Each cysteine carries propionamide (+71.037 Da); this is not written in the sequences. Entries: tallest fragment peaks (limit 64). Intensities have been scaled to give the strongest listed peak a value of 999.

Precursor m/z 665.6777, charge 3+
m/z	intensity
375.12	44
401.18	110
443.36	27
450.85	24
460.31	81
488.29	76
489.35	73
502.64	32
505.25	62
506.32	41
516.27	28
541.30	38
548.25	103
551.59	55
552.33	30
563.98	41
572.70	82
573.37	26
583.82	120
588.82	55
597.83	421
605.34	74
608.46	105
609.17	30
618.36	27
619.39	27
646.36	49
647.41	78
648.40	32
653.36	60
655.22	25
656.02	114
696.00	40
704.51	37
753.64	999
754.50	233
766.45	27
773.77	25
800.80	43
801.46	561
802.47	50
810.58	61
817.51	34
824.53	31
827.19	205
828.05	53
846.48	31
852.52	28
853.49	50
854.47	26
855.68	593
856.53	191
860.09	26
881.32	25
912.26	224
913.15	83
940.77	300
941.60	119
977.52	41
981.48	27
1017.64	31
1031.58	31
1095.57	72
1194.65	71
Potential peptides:
1. YRIDGVLYDVPVPETMK, probability 99%
Molecular formula: C91H143N21O27S | Monoisotopic mass: 1994.0183 Da | Precursor mass error: -3.5 ppm | Cleavages seen: 3 of 16 | Measured neutral mass: 1994.011 Da
Marked peaks: y(7) (801.46); y(7)^2 (401.18); y(8)^2 (450.85); b(7) (817.51); b(9) (1095.57); b(10) (1194.65); b(10)^2 (597.83); b(4) or b(9)^2 (548.25); y(7) isotope (802.47)

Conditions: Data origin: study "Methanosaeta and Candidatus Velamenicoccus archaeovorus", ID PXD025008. Protein digestion was performed with trypsin. Instrument: LTQ Orbitrap Velos, CID. Fragments were measured at unit resolution, so match them within 0.5 m/z.